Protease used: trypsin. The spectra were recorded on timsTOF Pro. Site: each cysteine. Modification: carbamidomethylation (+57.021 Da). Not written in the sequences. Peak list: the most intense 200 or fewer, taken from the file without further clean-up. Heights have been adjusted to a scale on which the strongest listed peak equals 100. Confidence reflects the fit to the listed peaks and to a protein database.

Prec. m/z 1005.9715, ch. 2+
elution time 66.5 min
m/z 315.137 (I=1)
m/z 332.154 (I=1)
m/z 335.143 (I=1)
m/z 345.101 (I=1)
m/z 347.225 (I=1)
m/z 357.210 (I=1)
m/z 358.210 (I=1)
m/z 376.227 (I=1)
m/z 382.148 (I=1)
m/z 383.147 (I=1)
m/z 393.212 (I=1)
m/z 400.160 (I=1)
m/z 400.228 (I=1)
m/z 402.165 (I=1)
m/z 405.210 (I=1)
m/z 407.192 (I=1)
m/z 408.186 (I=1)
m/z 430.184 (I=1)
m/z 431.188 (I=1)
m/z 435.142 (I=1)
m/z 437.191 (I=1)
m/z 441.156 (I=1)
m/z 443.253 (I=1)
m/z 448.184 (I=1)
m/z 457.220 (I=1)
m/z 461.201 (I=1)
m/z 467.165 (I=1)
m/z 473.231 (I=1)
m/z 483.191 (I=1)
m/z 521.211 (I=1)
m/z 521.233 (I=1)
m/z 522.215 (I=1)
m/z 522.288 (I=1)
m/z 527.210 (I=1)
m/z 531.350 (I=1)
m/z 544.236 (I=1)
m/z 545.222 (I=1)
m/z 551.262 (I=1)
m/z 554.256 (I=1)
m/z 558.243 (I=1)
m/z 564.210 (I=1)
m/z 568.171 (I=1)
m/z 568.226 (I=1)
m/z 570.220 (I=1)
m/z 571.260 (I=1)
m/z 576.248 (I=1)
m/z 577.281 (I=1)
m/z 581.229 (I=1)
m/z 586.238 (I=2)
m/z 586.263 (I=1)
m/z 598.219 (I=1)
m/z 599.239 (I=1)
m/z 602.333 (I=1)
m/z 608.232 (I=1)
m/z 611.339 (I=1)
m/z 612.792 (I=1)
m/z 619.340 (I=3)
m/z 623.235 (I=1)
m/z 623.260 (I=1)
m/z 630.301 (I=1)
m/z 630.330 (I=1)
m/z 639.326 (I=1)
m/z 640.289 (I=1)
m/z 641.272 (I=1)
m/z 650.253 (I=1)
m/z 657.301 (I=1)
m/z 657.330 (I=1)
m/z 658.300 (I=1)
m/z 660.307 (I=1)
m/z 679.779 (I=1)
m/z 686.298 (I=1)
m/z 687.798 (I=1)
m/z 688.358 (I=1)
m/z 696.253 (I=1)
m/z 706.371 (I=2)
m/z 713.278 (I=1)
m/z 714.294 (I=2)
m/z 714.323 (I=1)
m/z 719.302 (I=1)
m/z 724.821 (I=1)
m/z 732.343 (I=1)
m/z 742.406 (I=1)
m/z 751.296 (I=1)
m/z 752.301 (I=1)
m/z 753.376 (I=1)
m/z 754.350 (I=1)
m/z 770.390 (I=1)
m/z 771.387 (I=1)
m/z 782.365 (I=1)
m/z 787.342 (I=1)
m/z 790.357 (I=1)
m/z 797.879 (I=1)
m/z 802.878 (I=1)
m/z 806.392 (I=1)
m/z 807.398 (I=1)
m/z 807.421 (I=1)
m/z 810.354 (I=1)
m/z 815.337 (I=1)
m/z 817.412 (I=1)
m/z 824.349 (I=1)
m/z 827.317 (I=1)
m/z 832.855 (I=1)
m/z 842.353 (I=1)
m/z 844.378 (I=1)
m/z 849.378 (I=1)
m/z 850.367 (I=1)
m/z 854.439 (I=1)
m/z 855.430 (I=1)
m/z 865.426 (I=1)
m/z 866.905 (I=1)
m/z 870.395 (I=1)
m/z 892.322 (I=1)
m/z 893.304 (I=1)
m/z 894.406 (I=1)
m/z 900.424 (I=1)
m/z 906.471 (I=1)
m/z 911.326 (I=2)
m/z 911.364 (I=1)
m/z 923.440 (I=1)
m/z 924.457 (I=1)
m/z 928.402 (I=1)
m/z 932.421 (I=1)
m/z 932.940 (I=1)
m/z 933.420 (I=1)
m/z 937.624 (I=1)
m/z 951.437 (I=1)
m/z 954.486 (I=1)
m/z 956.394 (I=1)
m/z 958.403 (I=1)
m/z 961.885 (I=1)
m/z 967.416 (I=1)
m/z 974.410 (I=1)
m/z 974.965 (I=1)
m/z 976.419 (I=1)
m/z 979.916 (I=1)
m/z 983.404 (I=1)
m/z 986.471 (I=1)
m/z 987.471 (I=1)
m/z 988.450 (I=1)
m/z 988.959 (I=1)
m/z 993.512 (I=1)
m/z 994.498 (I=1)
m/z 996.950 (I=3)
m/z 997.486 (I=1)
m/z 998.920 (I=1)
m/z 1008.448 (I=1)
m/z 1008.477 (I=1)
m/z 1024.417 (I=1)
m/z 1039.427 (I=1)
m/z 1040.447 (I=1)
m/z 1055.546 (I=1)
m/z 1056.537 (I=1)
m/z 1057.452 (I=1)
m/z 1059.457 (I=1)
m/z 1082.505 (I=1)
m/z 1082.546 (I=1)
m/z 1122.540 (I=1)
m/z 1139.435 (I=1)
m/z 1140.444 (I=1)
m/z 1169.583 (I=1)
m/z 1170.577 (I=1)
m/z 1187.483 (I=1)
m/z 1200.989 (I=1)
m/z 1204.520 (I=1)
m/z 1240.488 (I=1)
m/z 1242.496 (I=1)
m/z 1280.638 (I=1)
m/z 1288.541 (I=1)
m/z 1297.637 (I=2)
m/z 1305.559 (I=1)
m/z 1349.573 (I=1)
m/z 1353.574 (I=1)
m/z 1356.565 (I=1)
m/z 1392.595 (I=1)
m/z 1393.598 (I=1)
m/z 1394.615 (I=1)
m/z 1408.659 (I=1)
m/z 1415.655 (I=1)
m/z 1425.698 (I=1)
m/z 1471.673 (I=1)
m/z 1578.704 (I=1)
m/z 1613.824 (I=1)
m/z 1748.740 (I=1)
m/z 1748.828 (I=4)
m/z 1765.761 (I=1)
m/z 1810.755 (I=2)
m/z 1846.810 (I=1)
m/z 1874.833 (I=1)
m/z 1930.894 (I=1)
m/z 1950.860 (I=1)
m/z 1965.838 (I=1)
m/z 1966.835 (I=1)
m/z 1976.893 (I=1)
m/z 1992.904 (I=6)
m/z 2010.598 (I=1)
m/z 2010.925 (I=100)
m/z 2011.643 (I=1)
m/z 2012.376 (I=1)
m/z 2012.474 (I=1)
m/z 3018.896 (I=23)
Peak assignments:
  522.288 y4
  619.340 y5
  706.371 y6
  807.421 y7
  954.486 y8
  1169.583 y10
  1297.637 y11
  1425.698 y12
  806.392 y13++
  1748.828 y14
  400.160 b3
  586.238 b4
  714.294 b5
  842.353 b6
  956.394 b7
  1305.559 b10
  1392.595 b11
  1765.761 b14
  357.210 y3-H2O
  688.358 y6-H2O
  1408.659 y12-NH3
  797.879 y13-NH3++
  382.148 b3-H2O
  568.226 b4-H2O
  824.349 b6-H2O
  1039.427 b8-H2O
  1187.483 b9-NH3
  1288.541 b10-NH3
  687.798 b11-H2O++
  1846.810 b15-H2O
  558.243 a4
  686.298 a5
  928.402 a7
  996.950 precursor-H2O++
  2010.925 precursor
  383.147 b3-H2O iso1
  1170.577 y10 iso1
  1393.598 b11 iso1
Plausible peptides:
#1 FDHWQQNTFTSPFEVK	probable
Molecular formula: C94H127N23O27; Monoisotopic mass: 2009.9272 Da; Bond coverage: 12 of 15; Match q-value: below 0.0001; Protein match: Complement component c3b, tandem duplicate 2 (LOC116065646, A0A8C9XMR8); Residues: 236-251